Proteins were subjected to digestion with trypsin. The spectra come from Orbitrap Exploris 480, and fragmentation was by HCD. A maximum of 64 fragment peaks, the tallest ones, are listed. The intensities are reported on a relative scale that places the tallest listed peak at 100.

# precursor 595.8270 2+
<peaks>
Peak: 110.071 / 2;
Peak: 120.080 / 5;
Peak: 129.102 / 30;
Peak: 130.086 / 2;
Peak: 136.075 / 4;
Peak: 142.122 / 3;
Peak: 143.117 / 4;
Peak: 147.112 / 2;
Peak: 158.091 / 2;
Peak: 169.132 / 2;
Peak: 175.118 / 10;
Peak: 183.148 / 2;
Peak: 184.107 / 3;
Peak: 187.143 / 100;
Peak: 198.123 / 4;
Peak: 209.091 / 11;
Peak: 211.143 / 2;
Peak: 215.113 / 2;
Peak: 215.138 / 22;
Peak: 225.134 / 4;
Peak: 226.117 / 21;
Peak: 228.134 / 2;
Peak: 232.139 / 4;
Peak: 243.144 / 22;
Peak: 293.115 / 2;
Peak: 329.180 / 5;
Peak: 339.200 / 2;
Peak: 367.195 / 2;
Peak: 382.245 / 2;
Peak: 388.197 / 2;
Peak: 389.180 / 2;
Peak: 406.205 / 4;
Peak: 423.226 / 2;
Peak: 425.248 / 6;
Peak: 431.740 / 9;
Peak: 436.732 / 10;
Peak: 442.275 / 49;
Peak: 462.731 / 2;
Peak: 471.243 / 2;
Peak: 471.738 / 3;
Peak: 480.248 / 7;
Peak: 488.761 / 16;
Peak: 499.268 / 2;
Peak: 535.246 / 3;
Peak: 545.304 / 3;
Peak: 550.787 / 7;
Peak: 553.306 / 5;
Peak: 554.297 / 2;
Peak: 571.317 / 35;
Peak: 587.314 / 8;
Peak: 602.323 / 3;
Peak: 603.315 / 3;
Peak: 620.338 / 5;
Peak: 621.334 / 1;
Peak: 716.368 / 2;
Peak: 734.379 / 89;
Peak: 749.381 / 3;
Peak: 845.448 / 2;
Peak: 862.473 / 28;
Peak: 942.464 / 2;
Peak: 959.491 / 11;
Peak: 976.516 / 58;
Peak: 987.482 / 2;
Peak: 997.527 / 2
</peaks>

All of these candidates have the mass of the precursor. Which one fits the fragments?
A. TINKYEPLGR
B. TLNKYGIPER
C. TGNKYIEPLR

Choice A, TINKYEPLGR.

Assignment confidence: secure, 99%
Ions assigned:
mz,ion
136.08,imm. Y
158.09,y1-17
175.12,y1
183.15,internal PL-28
187.14,a2
211.14,internal PL
215.11,y2-17
215.14,b2
228.13,internal IN
232.14,y2
243.14,internal NK
329.18,b3
406.21,internal NKY
423.23,y7-17(2+)
425.25,y4-17
431.74,y7(2+)
442.28,y4
480.25,y8-17(2+)
488.76,y8(2+)
535.25,internal NKYE
545.30,y9(2+)
553.31,y5-18
571.32,y5
587.31,prec-17(2+)
602.32,b5-18
603.32,b5-17
620.34,b5
716.37,y6-18
734.38,y6
749.38,b6
845.45,y7-17
862.47,y7
959.49,y8-17
976.52,y8